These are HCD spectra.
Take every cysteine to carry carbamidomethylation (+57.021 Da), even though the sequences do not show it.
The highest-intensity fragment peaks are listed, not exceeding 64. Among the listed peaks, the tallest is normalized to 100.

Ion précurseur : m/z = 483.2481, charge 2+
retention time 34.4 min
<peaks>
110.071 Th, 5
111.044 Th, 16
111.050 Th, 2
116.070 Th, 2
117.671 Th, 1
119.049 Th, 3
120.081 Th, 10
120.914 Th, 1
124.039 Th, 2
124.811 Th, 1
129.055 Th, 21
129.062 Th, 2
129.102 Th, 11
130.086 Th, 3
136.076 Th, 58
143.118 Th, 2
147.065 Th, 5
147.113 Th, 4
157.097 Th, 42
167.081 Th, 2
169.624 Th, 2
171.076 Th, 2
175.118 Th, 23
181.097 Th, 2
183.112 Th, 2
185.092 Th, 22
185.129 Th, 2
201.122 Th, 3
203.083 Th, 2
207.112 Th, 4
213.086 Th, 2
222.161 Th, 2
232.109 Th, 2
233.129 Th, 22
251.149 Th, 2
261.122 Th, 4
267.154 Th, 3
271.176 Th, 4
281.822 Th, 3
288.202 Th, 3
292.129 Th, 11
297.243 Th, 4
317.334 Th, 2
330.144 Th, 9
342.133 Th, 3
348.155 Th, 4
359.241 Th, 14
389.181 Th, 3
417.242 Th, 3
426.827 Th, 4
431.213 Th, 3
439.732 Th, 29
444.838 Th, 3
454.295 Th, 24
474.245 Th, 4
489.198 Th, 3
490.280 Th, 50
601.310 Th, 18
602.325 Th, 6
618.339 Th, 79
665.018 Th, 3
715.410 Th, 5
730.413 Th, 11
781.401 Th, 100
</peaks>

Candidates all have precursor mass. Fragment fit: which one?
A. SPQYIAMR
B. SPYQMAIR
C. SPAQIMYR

B
The b and y ion matches total 5 for A, 9 for B and 4 for C.

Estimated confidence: 99%
Peak identities:
imm. Y: 136.076
a2: 157.097
b2-H2O: 167.081
y1: 175.118
b2: 185.092
int. AI: 185.129
int. MA: 203.083
int. PY-CO: 233.129
int. PY: 261.122
y2-NH3: 271.176
y2: 288.202
int. YQ: 292.129
b3-H2O: 330.144
b3: 348.155
y3: 359.241
int. PYQ: 389.181
y7-NH3^2+: 431.213
y7^2+: 439.732
precursor-H2O^2+: 474.245
y4: 490.280
y5-NH3: 601.310
y5: 618.339
y6: 781.401